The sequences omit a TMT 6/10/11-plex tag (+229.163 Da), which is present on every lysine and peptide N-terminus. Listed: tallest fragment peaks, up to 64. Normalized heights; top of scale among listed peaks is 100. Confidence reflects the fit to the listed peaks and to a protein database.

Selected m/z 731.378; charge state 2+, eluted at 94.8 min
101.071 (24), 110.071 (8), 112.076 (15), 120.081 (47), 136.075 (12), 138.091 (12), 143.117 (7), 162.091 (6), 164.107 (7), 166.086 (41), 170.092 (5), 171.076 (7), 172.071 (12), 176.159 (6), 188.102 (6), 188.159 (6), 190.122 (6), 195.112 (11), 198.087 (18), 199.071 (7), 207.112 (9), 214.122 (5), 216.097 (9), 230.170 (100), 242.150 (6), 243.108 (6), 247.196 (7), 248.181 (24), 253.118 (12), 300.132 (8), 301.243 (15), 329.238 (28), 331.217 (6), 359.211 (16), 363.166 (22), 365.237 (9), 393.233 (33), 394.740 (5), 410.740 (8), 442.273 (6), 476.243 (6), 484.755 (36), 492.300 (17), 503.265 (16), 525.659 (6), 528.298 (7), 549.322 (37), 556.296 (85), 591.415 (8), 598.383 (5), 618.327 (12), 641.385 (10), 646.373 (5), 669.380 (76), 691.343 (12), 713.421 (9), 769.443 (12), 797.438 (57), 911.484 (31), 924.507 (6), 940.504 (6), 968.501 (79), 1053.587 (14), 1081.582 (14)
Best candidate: YYIQNGIQSF
Posterior probability: 0.99
Mods: only the fixed ones | Molecular formula: C66[13C]4H101N14[15N]O19 | Theoretical neutral mass: 1460.7503 Da | Taxon: Homo sapiens | Precursor neutral mass: 1460.741 Da | Peptide ends: one end was not made by the enzyme
Identified fragments: 101.071 -> immonium Q | 120.081 -> immonium F | 136.075 -> immonium Y | 166.086 -> y1 | 172.071 -> int NG | 188.102 -> int QS-28 | 198.087 -> int QS-18 | 216.097 -> int QS | 230.170 -> whole tag | 242.150 -> int IQ | 243.108 -> int QN | 253.118 -> y2 | 300.132 -> int QNG | 363.166 -> y3-18 | 365.237 -> a1 | 393.233 -> b1 | 528.298 -> a2 | 556.296 -> b2 | 641.385 -> a3 | 669.380 -> b3 | 769.443 -> a4 | 797.438 -> b4 | 911.484 -> b5 | 940.504 -> a6 | 968.501 -> b6 | 1053.587 -> a7 | 1081.582 -> b7

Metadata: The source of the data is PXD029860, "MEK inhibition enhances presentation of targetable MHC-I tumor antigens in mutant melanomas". Sample origin: Homo sapiens. Conditions of this sample: strain: IPC-298; material: melanoma cells. Digest: trypsin. Run on Orbitrap Exploris 480, fragmented with HCD.